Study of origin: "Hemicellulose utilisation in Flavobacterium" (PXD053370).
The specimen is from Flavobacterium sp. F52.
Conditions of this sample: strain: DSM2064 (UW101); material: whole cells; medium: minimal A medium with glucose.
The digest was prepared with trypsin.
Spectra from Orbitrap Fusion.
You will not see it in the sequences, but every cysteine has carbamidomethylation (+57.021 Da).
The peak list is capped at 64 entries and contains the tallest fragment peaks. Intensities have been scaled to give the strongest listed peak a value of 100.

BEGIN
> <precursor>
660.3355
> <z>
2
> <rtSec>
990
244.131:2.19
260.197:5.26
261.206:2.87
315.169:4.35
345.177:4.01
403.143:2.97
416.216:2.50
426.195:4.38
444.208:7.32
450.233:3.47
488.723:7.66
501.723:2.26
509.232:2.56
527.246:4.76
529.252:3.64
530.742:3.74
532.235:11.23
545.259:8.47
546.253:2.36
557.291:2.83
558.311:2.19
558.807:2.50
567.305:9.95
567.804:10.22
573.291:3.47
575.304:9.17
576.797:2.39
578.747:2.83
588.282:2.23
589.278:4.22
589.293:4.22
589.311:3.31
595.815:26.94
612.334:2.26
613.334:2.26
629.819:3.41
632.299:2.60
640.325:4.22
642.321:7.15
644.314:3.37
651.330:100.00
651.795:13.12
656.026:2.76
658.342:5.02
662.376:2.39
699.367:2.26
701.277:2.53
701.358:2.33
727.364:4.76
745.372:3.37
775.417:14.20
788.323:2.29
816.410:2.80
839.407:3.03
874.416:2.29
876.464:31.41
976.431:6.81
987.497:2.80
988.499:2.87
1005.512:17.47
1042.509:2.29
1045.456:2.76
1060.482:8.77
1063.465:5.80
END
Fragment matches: 260.20 (y2) | 575.30 (y5) | 775.42 (y7) | 876.46 (y8) | 1005.51 (y9) | 567.31 (y10 2+) | 595.82 (y11 2+) | 315.17 (b3) | 444.21 (b4) | 545.26 (b5) | 658.34 (b6) | 745.37 (b7) | 816.41 (b8) | 1060.48 (b10) | 530.74 (b10 2+) | 557.29 (y5-H2O) | 644.31 (y6-H2O) | 987.50 (y9-H2O) | 988.50 (y9-NH3) | 426.20 (b4-H2O) | 527.25 (b5-H2O) | 640.33 (b6-H2O) | 727.36 (b7-H2O) | 416.22 (a4) | 651.33 (parent-H2O 2+) | 403.14 (internal SAED) | 567.80 (y10 2+ iso1)
Peptide candidates:
1. EGKETISAEDLK (very strong, 99%)
Calculated monoisotopic mass: 1318.6616 Da | Precursor mass error: -3.9 ppm | Matched intensity: 69% | Bonds covered: 9 of 11 | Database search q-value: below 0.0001 | Neutral mass: 1318.656 Da
Probably mixed in: GSLSDGHDYIEK [z=2] - 345.18 (b4) | 976.43 (y8) | 1045.46 (b10) | 1063.47 (y9)